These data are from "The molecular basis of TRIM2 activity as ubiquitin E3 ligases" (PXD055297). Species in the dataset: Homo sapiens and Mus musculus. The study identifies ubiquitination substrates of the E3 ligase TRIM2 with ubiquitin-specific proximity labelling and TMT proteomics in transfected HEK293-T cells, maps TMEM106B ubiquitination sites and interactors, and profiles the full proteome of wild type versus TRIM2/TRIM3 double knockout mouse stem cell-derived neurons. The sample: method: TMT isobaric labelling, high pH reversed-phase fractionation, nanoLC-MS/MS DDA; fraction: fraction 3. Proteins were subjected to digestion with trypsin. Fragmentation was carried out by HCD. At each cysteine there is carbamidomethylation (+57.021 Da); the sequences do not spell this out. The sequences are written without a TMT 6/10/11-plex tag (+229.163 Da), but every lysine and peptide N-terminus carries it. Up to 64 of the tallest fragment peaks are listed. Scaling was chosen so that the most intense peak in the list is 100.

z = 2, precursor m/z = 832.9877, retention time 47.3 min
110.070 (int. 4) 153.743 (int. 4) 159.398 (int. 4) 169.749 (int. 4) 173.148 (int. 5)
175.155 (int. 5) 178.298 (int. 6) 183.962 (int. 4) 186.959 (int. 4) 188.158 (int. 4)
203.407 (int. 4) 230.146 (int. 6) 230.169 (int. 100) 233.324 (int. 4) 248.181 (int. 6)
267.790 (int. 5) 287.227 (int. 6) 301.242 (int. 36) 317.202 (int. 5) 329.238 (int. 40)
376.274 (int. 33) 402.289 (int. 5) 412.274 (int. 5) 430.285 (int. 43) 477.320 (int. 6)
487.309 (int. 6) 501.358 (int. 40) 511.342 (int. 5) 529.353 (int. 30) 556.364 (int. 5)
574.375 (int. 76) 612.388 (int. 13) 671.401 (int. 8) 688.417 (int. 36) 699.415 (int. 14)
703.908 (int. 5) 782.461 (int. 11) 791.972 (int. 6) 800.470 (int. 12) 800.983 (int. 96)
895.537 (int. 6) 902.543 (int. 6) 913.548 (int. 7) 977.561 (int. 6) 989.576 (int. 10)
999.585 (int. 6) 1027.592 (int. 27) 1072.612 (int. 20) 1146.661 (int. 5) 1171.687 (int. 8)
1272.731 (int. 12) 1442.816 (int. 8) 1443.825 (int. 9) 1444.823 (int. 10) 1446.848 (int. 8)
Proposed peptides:
1. VTVM[+15.9949]STINPTK, firm, 99%
Calculated monoisotopic mass: 1663.9584 Da; Precursor error: +1.4 ppm; Matched intensity: 78%; Backbone bonds with an ion: 9 of 10; Precursor neutral mass: 1663.961 Da
Peak annotations:
mz,ion
230.17,cleaved tag
301.24,a1
329.24,b1
376.27,y1
402.29,a2
412.27,b2-H2O
430.29,b2
477.32,y2
501.36,a3
511.34,b3-H2O
529.35,b3
556.36,y3-H2O
574.38,y3
612.39,b4-CH4SO
688.42,y4
800.47,b6-CH4SO
800.98,precursor-CH4SO^2
902.54,y6
913.55,b7-CH4SO
989.58,y7
1027.59,b8-CH4SO
1072.61,y8-CH4SO
1171.69,y9-CH4SO
1272.73,y10-CH4SO